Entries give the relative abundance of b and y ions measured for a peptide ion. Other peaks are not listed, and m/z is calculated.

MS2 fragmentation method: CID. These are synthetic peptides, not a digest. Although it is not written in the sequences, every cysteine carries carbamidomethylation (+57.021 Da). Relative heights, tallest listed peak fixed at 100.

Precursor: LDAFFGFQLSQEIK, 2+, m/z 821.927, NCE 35
260.20, int 4.9 y2
300.16, int 5.1 b3
389.24, int 7.1 y3
447.22, int 11.5 b4
517.30, int 22.2 y4
525.28, int 2.3 y9²⁺
594.29, int 16.3 b5
604.33, int 39.6 y5
651.31, int 12.7 b6
672.35, int 15.5 y11²⁺
707.87, int 35.9 y12²⁺
717.41, int 29.3 y6
765.39, int 12.6 y13²⁺
798.38, int 18.3 b7
845.47, int 32.0 y7
926.44, int 15.8 b8
992.54, int 27.2 y8
1039.52, int 14.7 b9
1049.56, int 100.0 y9
1126.56, int 13.0 b10
1196.63, int 67.4 y10
1343.70, int 6.3 y11
1383.66, int 12.1 b12
1414.74, int 0.5 y12
1496.74, int 44.8 b13
1529.76, int 0.6 y13

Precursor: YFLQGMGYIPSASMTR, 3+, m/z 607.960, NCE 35
175.12, int 2.4 y1
204.11, int 0.2 y3²⁺
247.62, int 1.3 y4²⁺
276.17, int 1.9 y2
283.14, int 3.8 y5²⁺
311.14, int 3.7 b2
326.66, int 3.0 y6²⁺
375.18, int 95.8 y7²⁺
407.21, int 4.4 y3
424.22, int 4.4 b3
431.73, int 9.6 y8²⁺
494.24, int 16.4 y4
513.26, int 5.1 y9²⁺
541.77, int 14.8 y10²⁺
552.28, int 21.8 b4
565.28, int 17.0 y5
609.30, int 0.3 b5
635.80, int 6.7 y12²⁺
652.31, int 8.3 y6
699.83, int 10.3 y13²⁺
740.34, int 16.0 b6
749.36, int 100.0 y7
756.37, int 9.3 y14²⁺
797.37, int 8.7 b7
829.91, int 11.2 y15²⁺
862.45, int 5.3 y8
960.43, int 56.1 b8
1025.51, int 0.4 y9
1073.51, int 46.6 b9
1082.53, int 0.7 y10
1270.59, int 0.1 y12

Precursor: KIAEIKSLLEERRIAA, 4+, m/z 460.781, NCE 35
157.12, int 0.5 b3²⁺
161.09, int 0.2 y2
196.13, int 0.1 y5³⁺
221.64, int 0.1 b4²⁺
228.49, int 0.1 b6³⁺
239.15, int 0.1 y6³⁺
242.19, int 3.4 b2
274.18, int 0.1 y3
278.18, int 0.1 b5²⁺
282.16, int 0.2 y7³⁺
293.69, int 12.2 y5²⁺
295.19, int 0.6 b8³⁺
313.22, int 0.9 b3
319.85, int 0.1 y8³⁺
332.89, int 0.1 b9³⁺
342.23, int 0.4 b6²⁺
357.55, int 0.4 y9³⁺
358.21, int 73.4 y6²⁺
375.90, int 0.1 b10³⁺
385.74, int 0.3 b7²⁺
386.56, int 2.1 y10³⁺
418.91, int 0.2 b11³⁺
422.74, int 1.7 y7²⁺
429.26, int 4.8 y11³⁺
430.28, int 2.3 y4
442.27, int 18.8 b4
442.28, int 18.8 b8²⁺
466.95, int 62.8 y12³⁺
470.95, int 0.2 b12³⁺
479.28, int 9.0 y8²⁺
509.97, int 0.9 y13³⁺
522.98, int 0.7 b13³⁺
533.65, int 45.2 y14³⁺
535.82, int 9.9 y9²⁺
555.35, int 11.2 b5
563.35, int 7.3 b10²⁺
571.34, int 100.0 y15³⁺
579.34, int 97.4 y10²⁺
586.38, int 1.1 y5
643.38, int 13.8 y11²⁺
683.45, int 1.5 b6
699.92, int 4.4 y12²⁺
715.42, int 0.1 y6
764.45, int 4.3 y13²⁺
770.48, int 0.1 b7
799.96, int 1.6 y14²⁺
856.51, int 0.1 y15²⁺
883.56, int 0.3 b8
996.65, int 0.1 b9

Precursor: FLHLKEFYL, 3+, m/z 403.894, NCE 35
132.10, int 11.3 y1
256.15, int 0.1 b4²⁺
261.16, int 0.5 b2
295.17, int 1.8 y2
320.20, int 0.5 b5²⁺
384.72, int 1.2 b6²⁺
398.22, int 3.6 b3
442.23, int 0.1 y3
458.26, int 4.0 b7²⁺
475.26, int 2.0 y7²⁺
511.30, int 3.3 b4
531.80, int 7.3 y8²⁺
539.79, int 100.0 b8²⁺
571.28, int 0.2 y4
639.40, int 1.7 b5
699.37, int 0.4 y5
768.44, int 0.9 b6
812.46, int 0.1 y6
915.51, int 0.5 b7
949.51, int 0.1 y7

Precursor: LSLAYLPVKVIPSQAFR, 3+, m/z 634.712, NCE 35
197.12, int 0.1 y3²⁺
201.12, int 1.3 b2
261.15, int 0.1 y4²⁺
314.21, int 0.9 b3
322.19, int 1.0 y2
353.19, int 15.4 y6²⁺
385.24, int 2.1 b4
393.22, int 0.9 y3
409.73, int 1.1 y7²⁺
459.26, int 0.2 y8²⁺
493.31, int 1.7 b9²⁺
521.28, int 2.1 y4
523.31, int 0.6 y9²⁺
542.84, int 26.2 b10²⁺
548.31, int 2.6 b5
599.38, int 60.8 b11²⁺
608.32, int 3.0 y5
621.37, int 8.1 y11²⁺
661.39, int 4.5 b6
677.91, int 7.2 y12²⁺
691.43, int 1.2 b13²⁺
705.37, int 100.0 y6
755.46, int 0.9 b14²⁺
758.44, int 0.3 b7
759.45, int 18.1 y13²⁺
790.97, int 1.3 b15²⁺
794.96, int 14.7 y14²⁺
818.45, int 1.3 y7
851.51, int 21.9 y15²⁺
857.51, int 0.6 b8
864.51, int 0.8 b16²⁺
895.02, int 4.8 y16²⁺
917.52, int 0.4 y8
985.61, int 1.0 b9
1045.62, int 0.1 y9
1084.68, int 17.6 b10
1197.76, int 4.7 b11
1381.85, int 0.1 b13